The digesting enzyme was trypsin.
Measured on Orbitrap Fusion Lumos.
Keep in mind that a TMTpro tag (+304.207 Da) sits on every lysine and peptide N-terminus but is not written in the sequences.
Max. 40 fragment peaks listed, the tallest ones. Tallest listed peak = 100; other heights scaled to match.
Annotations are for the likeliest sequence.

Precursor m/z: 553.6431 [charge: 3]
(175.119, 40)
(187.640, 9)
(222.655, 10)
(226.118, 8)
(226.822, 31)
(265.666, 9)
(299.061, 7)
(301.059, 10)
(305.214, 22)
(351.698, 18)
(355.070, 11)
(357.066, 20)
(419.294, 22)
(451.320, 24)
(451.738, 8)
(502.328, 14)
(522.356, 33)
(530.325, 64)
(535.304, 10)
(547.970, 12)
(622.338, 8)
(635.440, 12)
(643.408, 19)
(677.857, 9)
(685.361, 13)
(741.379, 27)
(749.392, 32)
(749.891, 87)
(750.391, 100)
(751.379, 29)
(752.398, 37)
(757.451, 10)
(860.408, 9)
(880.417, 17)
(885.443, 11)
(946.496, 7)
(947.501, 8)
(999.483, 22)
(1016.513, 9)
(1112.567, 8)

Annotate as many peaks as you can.
y1 = 175.119, y3 2+ = 222.655, y5 2+ = 351.698, y7 2+ = 451.738, y8 = 1016.513, b2 = 530.325, b3 = 643.408, b4 = 757.451, y5-NH3 = 685.361, y7-NH3 = 885.443, y8-NH3 = 999.483, y9-NH3 = 1112.567, a2 = 502.328, precursor-NH3 3+ = 547.970, whole tag = 305.214

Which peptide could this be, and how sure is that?
PQINAEEEIRR
Est. probability: 0.99

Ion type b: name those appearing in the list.
b2, b3 and b4.

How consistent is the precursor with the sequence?
Error +0.1 ppm vs. calculated m/z 553.6430.

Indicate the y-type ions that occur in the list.
y1, y3, y5, y7 and y8.